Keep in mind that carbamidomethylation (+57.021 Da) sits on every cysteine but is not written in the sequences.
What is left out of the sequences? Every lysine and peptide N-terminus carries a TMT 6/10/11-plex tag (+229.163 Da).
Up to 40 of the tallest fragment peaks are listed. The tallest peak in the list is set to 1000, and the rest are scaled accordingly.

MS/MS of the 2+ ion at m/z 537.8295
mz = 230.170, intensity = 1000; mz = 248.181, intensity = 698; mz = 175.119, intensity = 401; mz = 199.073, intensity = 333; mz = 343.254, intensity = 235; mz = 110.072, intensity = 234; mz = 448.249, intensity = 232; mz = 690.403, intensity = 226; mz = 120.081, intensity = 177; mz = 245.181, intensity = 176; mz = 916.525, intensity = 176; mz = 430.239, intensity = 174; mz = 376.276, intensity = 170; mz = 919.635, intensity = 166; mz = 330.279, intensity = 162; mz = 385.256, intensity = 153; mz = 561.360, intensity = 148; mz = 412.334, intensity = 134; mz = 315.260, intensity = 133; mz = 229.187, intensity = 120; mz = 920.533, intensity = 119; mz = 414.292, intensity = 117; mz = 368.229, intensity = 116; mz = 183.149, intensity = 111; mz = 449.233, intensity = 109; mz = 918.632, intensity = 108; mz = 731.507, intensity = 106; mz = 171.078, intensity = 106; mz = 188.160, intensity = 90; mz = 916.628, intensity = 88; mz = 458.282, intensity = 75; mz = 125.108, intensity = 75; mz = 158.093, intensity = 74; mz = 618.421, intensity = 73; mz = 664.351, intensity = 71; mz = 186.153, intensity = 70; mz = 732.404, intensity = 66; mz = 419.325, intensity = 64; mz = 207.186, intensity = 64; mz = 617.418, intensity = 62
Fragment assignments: y1 at 175.119, y3 at 385.256, y6 at 732.404, b1 at 343.254, b2 at 414.292, b3 at 561.360, b4 at 690.403, y1-NH3 at 158.093, y3-NH3 at 368.229, a1 at 315.260, imm F at 120.081, intact tag at 230.170
Call: LAFEPIR - 0.99
Modifications: only the fixed ones; Formula: C48[13C]4H84N11[15N]O12; Mass error: +0.8 ppm; Share of listed intensity explained: 41%

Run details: Taxonomy: Synechococcus elongatus PCC 7942 = FACHB-805. Recorded for this sample: strain: PCC 7942; method: TMT labelling, nanoLC-MS/MS Q Exactive HF-X, HCD DDA; mixed conditions: uninduced, 2 h induced, 4 h induced degron system (3 replicates each). Enzymatic digestion was performed using trypsin.